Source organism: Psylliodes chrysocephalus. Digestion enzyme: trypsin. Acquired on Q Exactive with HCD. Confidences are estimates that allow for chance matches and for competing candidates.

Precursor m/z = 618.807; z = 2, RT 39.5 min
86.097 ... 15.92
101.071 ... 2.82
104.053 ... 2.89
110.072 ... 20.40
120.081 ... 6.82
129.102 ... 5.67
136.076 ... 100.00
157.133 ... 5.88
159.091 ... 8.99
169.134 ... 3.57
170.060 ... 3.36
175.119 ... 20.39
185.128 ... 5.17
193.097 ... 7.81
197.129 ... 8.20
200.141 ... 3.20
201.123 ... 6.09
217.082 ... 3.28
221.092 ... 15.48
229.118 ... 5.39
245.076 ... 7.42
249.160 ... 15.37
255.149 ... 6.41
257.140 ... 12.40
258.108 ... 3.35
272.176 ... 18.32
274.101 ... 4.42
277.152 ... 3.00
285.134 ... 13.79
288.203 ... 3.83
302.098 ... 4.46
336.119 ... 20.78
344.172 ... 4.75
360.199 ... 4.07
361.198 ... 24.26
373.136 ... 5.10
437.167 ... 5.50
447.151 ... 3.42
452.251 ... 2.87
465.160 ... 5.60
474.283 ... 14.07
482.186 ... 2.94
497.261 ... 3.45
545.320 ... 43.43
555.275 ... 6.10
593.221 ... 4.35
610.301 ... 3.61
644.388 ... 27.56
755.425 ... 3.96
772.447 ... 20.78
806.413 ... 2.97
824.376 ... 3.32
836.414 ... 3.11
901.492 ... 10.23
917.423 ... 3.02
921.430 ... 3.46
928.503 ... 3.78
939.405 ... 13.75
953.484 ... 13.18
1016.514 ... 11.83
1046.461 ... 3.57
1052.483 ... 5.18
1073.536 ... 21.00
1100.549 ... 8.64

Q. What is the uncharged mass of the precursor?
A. Evaluating 2 × (m/z − 1.00728) gives 1235.599 Da.

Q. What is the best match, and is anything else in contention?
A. {"YGDEQVAIWR": "99%"}

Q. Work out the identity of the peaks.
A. imm. L/I = 86.097, imm. Q = 101.071, imm. Y = 136.076, AI-CO internal = 157.133, imm. W = 159.091, y1 = 175.119, AI internal = 185.128, a2 = 193.097, DE-CO internal = 217.082, b2 = 221.092, DE internal = 245.076, EQ internal = 258.108, GDE internal = 302.098, b3 = 336.119, y2-NH3 = 344.172, y2 = 361.198, DEQ internal = 373.136, a4 = 437.167, b4-H2O = 447.151, b4 = 465.160, y3 = 474.283, y4 = 545.320, b5 = 593.221, y5 = 644.388, y6-NH3 = 755.425, y6 = 772.447, y7 = 901.492, y8 = 1016.514, y9 = 1073.536

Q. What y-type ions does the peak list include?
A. y1, y2, y3, y4, y5, y6, y7, y8 and y9.

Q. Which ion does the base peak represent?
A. What appears at m/z 136.076 is imm. Y, namely the immonium ion of tyrosine.